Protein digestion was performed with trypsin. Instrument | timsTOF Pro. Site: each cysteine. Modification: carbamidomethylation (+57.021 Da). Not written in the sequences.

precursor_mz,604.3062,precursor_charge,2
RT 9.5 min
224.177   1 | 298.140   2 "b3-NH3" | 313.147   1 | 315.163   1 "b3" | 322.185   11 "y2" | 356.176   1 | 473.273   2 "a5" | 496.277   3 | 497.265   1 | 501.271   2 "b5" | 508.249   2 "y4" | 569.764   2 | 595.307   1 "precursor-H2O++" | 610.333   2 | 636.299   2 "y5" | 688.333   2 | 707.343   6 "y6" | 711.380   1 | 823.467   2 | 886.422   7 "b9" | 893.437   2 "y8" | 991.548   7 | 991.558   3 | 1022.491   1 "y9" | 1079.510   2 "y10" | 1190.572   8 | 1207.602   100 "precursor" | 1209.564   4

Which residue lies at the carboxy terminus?
Arginine, symbol R.

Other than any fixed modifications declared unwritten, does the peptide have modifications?
None.

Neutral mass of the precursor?
Take the m/z, subtract 1.00728, multiply what remains by 2, and you get 1206.598 Da.

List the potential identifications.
{"KGESVAQADFR": "secure"}

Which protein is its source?
HlyD family efflux transporter periplasmic adaptor subunit (Amuc_0694, B2UPZ6), residues 64 to 74.